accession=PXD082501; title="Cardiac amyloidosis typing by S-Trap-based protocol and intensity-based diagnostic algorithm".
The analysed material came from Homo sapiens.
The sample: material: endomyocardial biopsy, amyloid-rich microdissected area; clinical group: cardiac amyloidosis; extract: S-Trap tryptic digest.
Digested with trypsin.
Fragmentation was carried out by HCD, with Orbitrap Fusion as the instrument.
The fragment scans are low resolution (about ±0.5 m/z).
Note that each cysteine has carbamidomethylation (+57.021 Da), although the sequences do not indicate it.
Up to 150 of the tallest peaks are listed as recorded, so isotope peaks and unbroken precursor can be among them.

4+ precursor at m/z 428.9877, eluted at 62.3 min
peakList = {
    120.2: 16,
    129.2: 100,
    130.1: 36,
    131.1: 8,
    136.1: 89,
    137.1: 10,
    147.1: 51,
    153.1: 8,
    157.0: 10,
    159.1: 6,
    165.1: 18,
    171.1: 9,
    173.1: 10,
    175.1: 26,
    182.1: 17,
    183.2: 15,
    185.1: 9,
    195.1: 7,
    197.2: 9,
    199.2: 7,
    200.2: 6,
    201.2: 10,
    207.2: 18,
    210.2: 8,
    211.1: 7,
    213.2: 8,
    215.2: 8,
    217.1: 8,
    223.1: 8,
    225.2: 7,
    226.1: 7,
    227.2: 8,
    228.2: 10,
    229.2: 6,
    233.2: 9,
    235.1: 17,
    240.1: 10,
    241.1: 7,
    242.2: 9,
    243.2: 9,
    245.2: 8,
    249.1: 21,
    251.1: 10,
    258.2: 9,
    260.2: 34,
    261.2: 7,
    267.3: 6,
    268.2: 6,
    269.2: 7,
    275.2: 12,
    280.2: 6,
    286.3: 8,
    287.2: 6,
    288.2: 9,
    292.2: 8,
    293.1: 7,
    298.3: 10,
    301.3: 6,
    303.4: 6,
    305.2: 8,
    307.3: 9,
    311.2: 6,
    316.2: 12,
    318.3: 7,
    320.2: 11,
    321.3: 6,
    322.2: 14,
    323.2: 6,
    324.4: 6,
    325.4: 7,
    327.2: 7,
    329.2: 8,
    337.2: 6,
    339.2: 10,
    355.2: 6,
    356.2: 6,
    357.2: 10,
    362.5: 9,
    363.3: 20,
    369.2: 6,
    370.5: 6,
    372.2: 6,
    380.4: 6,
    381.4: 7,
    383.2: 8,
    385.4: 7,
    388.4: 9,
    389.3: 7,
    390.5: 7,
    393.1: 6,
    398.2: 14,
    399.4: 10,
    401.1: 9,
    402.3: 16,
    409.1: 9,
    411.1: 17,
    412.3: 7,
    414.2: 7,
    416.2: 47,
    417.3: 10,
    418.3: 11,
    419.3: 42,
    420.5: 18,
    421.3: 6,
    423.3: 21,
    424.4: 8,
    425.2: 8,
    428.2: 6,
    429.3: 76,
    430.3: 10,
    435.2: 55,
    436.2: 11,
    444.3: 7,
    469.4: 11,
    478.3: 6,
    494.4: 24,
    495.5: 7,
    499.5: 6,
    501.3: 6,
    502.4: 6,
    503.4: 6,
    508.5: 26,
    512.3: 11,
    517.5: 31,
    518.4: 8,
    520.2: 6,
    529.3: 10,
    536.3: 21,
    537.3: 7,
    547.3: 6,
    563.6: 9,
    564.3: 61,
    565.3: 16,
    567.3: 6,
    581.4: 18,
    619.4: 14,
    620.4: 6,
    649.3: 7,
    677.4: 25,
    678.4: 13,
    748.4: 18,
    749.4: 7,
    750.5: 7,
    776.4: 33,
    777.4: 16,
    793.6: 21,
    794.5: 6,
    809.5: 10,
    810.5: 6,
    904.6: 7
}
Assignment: RYDEIVKEVSAYIK (99%)
PTMs: none
Formula: C78H125N19O24
Calculated mass: 1711.9145 Da
Mass error: +4.2 ppm
Share of listed intensity explained: 34%
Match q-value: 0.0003
Protein match: Elongation factor 1-alpha 2 (EEF1A2, Q05639)
Neutral mass: 1711.922 Da
Order not fixed by the main ion series: R1-Y2
Peak assignments: {"129.2": "a1 or y1-H2O", "136.1": "Imm-Y", "564.3": "b4", "435.2": "b3", "147.1": "y1", "260.2": "y2", "776.4": "b6", "517.5": "b8²⁺", "677.4": "b5", "494.4": "y4", "423.3": "y3", "581.4": "y5", "777.4": "b6 13C", "565.3": "b4 13C", "678.4": "b5 13C", "320.2": "b2", "418.3": "b3-NH3", "469.4": "y8²⁺", "436.2": "b3 13C", "809.5": "y7", "242.2": "y2-H2O", "292.2": "a2", "424.4": "y3 13C", "495.5": "y4 13C", "810.5": "y7 13C", "547.3": "b4-NH3"}